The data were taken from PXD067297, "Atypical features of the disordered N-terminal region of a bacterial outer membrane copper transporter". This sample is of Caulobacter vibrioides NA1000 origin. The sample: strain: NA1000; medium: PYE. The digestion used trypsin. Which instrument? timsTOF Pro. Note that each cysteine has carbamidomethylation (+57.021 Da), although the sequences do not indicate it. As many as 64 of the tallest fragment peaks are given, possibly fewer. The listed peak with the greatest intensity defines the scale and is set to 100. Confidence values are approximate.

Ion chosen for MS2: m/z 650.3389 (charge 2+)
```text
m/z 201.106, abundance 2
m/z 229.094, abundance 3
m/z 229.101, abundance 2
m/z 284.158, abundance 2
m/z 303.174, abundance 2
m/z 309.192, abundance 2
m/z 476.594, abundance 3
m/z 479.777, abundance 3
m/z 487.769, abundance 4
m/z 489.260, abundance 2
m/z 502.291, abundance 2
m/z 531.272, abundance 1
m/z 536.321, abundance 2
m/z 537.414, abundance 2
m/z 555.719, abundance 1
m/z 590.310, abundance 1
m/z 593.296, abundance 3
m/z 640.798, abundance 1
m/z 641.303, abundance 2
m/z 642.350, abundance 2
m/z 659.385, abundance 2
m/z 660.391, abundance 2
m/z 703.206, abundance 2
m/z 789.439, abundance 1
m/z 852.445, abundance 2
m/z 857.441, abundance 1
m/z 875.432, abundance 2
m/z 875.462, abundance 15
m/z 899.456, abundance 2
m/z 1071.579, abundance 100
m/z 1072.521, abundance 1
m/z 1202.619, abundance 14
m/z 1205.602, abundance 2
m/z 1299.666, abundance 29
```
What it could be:
- PMPVSEKEVQR [confident]
Molecular formula: C55H94N16O18S; Mass error: -1.6 ppm; Protein: Transcription termination/antitermination protein NusG (nusG, A0A0H3CCY8); Taxon: Caulobacter vibrioides; Order not fixed by the main ion series: S5-E6, K7-V9, Q10-R11
Peaks accounted for: 201.11 is a2, 229.10 is b2, 303.17 is y2, 487.77 is y8++, 593.30 is y10-NH3++, 641.30 is b6, 642.35 is y5-NH3, 659.39 is y5, 857.44 is y7-H2O, 875.46 is y7, 1071.58 is y9, 1202.62 is y10